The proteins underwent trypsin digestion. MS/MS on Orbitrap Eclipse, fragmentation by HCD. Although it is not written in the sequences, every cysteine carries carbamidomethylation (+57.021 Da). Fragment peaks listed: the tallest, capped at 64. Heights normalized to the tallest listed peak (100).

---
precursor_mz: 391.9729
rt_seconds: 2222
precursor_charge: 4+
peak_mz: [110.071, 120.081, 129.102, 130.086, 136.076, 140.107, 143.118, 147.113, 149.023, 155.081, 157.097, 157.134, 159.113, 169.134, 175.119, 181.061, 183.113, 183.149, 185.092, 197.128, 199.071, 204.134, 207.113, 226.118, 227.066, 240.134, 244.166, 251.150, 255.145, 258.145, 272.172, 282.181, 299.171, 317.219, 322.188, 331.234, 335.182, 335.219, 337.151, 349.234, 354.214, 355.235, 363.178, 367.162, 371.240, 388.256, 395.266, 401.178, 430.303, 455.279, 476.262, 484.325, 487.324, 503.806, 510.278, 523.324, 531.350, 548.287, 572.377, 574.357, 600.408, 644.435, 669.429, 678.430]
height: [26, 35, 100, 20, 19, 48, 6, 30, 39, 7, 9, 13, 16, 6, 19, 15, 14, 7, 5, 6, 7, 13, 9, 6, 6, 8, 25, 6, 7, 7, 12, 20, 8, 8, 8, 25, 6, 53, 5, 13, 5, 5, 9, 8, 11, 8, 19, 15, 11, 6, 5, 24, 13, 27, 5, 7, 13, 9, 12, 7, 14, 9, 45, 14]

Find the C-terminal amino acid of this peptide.
Lysine (K)

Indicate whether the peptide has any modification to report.
Yes: propionylation on K13.

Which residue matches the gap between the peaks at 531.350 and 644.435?
Gap 113.085: leucine or isoleucine (L/I), residue mass 113.084.

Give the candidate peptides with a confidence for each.
1) EDSVKPGAHLTVK[+56.0262]K [fairly high]

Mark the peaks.
110.071 immonium H; 129.102 y1-18; 130.086 y1-17; 147.113 y1; 227.066 b2-18; 331.234 y2; 430.303 y3; 455.279 y8^2; 503.806 y9^2; 531.350 y4; 644.435 y5

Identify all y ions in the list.
y1, y2, y3, y4, y5, y8 and y9.

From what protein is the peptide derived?
Heterogeneous nuclear ribonucleoprotein A3 (HNRNPA3, P51991, Homo sapiens), residues 114 to 127.

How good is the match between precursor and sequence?
The calculated m/z is 391.9728, so the error is +0.3 ppm.